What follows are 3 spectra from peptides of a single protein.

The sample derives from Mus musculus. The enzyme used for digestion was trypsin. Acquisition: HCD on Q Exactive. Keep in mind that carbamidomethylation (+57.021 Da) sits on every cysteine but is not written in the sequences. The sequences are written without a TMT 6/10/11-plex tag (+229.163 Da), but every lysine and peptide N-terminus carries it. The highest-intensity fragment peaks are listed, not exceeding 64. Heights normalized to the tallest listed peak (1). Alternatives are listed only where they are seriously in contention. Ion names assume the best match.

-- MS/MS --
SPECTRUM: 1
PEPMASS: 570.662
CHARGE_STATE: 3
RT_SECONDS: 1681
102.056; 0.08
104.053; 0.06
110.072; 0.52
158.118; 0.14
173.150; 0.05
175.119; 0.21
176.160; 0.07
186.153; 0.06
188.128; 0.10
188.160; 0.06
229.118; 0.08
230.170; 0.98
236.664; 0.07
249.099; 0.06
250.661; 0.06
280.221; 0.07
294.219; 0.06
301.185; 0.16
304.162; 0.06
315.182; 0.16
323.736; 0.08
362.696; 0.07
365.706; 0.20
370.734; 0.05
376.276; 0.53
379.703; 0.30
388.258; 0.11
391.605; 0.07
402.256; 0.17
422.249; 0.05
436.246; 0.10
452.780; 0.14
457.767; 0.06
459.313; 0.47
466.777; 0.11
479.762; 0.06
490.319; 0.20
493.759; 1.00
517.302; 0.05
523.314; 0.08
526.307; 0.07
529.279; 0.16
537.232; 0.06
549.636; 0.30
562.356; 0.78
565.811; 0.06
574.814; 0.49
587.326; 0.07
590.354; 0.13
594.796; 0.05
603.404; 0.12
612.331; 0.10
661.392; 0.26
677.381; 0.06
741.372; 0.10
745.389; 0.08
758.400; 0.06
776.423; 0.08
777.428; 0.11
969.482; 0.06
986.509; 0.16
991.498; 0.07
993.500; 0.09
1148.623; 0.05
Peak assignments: 376.276 (y1+ +K), 562.356 (y2+ +W), 677.381 (y3+ +D), 294.219 (b1++ +K), 402.256 (b3++ +SE), 466.777 (b4++ +E), 517.302 (b5++ +T), 1148.623 (b6+ +D), 574.814 (b6++), 457.767 (b4-H2O++), 565.811 (b6-H2O++), 102.056 (immonium E), 230.170 (tag ion)
Candidate: KSEETDWK, probability 99%

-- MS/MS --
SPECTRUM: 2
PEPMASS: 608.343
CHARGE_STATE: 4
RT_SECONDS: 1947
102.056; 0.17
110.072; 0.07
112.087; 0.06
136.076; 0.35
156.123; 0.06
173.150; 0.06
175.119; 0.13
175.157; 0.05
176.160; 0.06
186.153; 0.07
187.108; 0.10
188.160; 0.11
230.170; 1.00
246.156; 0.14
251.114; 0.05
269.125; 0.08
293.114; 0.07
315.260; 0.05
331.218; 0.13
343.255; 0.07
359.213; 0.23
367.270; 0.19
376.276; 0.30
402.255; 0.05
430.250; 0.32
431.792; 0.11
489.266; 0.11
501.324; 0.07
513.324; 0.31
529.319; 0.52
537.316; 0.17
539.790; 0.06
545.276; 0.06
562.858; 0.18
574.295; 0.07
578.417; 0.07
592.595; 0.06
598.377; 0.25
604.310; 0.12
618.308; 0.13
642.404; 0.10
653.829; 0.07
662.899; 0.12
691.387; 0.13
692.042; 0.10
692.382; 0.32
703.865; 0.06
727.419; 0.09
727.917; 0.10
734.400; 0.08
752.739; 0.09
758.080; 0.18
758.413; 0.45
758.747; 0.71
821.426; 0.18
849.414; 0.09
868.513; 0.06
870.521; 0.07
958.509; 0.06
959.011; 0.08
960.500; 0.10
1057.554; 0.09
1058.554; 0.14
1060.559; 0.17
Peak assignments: 376.276 (y1+ +K), 367.270 (y2++ +K), 431.792 (y3++ +E), 513.324 (y4++ +Y), 562.858 (y5++ +V), 598.377 (y6++ +A), 662.899 (y7++ +E), 727.419 (y8++ +E), 537.316 (y9+++ +R), 691.387 (y13+++), 359.213 (b1+ +E), 430.250 (b2+ +A), 529.319 (b3+ +V), 692.382 (b4+ +Y), 821.426 (b5+ +E), 489.266 (b6++ +R), 618.308 (b8++ +EE), 653.829 (b9++ +A), 849.414 (b12++ +VYE), 960.500 (b6-NH3+), 545.276 (b7-NH3++), 331.218 (a1+), 402.255 (a2+), 501.324 (a3+), 293.114 (internal YE), 102.056 (immonium E), 112.087 (immonium R-NH3), 136.076 (immonium Y), 230.170 (tag ion), 727.917 (y8++ M+1)
Candidate: EAVYEREEAVYEKK, probability 99%

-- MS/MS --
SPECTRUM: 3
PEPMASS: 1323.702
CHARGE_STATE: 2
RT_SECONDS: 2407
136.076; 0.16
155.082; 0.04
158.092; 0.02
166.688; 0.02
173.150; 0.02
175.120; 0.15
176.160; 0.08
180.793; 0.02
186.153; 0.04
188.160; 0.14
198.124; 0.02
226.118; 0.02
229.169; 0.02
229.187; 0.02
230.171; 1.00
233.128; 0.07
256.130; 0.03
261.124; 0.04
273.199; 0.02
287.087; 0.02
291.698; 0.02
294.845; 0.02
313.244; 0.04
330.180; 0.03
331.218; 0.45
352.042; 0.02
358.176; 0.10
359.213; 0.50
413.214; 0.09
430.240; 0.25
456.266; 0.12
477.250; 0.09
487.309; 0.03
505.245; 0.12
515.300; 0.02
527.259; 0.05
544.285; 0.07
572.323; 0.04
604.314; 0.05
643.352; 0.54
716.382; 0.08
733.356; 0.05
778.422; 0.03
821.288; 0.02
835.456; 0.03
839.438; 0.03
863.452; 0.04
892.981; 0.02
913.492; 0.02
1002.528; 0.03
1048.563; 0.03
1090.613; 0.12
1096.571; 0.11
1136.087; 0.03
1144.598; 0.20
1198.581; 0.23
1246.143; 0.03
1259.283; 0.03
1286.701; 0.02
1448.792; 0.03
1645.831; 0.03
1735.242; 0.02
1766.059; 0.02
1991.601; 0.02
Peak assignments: 175.120 (y1+ +R), 430.240 (y4+ +PGT), 544.285 (y5+ +N), 643.352 (y6+ +V), 1198.581 (y11+), 778.422 (y12++ +K), 1144.598 (y18++), 359.213 (b1+ +E), 456.266 (b2+ +P), 716.382 (b4+ +PY), 863.452 (b5+ +F), 1002.528 (b13++), 158.092 (y1-NH3+), 413.214 (y4-NH3+), 527.259 (y5-NH3+), 1136.087 (y18-NH3++), 331.218 (a1+), 835.456 (a5+), 155.082 (internal PG), 198.124 (internal PQ-CO), 226.118 (internal PQ), 233.128 (internal PY-CO), 256.130 (internal PGT), 261.124 (internal PY), 358.176 (internal PPY), 487.309 (internal EK), 505.245 (internal PPYF), 604.314 (internal PPYFV), 733.356 (internal PPYFVE), 136.076 (immonium Y), 230.171 (tag ion)
Candidate: EPPYFVEKPQSQDVNPGTR, probability 99%

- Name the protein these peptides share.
  Titin (Ttn, A2ASS6).